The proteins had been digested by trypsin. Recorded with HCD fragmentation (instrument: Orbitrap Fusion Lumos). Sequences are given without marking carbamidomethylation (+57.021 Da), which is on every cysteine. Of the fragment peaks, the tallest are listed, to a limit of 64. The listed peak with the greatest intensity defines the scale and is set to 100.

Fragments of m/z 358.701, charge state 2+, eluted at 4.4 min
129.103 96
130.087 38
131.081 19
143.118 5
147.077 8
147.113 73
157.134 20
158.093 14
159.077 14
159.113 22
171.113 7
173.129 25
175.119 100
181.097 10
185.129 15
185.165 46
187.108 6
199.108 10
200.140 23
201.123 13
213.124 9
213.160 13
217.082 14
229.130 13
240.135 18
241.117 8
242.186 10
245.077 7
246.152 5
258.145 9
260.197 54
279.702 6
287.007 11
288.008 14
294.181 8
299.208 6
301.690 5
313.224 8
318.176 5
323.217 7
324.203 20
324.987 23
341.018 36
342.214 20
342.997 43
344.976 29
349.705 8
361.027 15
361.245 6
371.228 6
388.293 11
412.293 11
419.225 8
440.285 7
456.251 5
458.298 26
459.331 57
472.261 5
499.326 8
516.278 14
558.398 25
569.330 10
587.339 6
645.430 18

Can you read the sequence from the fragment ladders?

Precursor m/z 358.701, charge 2+, neutral mass 715.387 Da.

y ions in order from the C-terminus, measured from water plus a proton (19.018):
y1 147.113: +128.095 = K
y? 318.176: +171.063 = tentatively G + N, order unknown
y? 419.225: +101.049 = T
y? 516.278: +97.053 = P
From: last y ion; to: whole peptide (MH+); difference: 200.12 = tentatively L/I + S, or T + V, order unknown

The b ladder begins at 1.007 (a proton) and is read from the N-terminus:
b2 201.123: +200.116 = tentatively L/I + S, or T + V, order unknown
b? 456.251: +255.128 = a stretch that the mass alone does not identify
Step from the final b ion to the whole peptide (MH+ - H2O): 242.13 = tentatively E + L/I, or K + N, order unknown

Between the cleavages of b 456.251 and y 318.176, by the precursor mass: 57.02 = G
Between the cleavages of b 456.251 and y 147.113, by the precursor mass: 114.04 = possibly N, or G + G

Sequence with mass gaps: [200.116]PTG[114.04]K.

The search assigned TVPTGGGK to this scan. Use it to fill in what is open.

The gap of 200.116 is TV, calculated 200.116.
The gap of 114.04 is GG, calculated 114.043.
Calculated mass 715.386 Da; observed 715.387 Da.

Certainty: 98%
Explained peaks: 129.103 is y1-H2O, 147.113 is y1, 130.087 is y1-NH3, 173.129 is a2, 516.278 is y6, 201.123 is b2, 419.225 is y5, 187.108 is y2-NH3, 318.176 is y4, 456.251 is b5